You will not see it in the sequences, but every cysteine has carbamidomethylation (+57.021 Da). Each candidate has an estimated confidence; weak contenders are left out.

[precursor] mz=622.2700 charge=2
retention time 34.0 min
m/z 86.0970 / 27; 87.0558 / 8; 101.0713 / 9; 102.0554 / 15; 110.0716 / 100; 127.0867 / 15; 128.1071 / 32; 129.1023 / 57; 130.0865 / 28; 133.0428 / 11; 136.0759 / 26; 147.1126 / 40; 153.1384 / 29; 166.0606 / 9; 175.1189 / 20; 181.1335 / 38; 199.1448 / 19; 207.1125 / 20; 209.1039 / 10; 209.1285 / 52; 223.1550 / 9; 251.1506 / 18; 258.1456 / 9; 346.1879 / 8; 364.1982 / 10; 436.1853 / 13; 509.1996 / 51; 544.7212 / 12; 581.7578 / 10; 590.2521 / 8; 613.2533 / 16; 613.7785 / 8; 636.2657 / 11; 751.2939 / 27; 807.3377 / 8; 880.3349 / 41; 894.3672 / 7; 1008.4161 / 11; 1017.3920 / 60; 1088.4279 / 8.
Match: (ac)-LAHEDAECEK
Est. probability: 0.99
Could also be: none in contention
Mods: acetylation on the N-terminus | Calculated mass: 1242.5187 Da | Error: +5.4 ppm | Explained intensity: 71% | Bond coverage: 7 of 9 | Protein match: ATP-binding cassette sub-family F member 2 (ABCF2, Q9UG63) | Protein's organism: Homo sapiens | Neutral mass: 1242.525 Da
Ions assigned:
* 110.0716 = imm. H
* 1017.3920 = y8
* 129.1023 = y1-H2O
* 209.1285 = b2-H2O
* 509.1996 = y8++
* 880.3349 = y7
* 147.1126 = y1
* 128.1071 = a1
* 130.0865 = y1-NH3
* 751.2939 = y6
* 86.0970 = imm. L/I
* 199.1448 = a2
* 102.0554 = imm. E
* 436.1853 = y3
* 544.7212 = y9++
* 133.0428 = imm. C(cam)
* 636.2657 = y5
* 209.1039 = internal AH
* 364.1982 = b3
* 258.1456 = y2-H2O
* 1088.4279 = y9
* 346.1879 = b3-H2O
* 590.2521 = b5-H2O

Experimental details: In terms of species, the sample is from Homo sapiens. Sample conditions: strain: OVISE; material: cultured cells; genotype: ARID1A mutant with tet-inducible wild-type ARID1A; treatment: vehicle (DMSO); time: 96 h; medium: RPMI 1640 with 10% fetal calf serum. Digested with trypsin. Method used for fragmentation: HCD.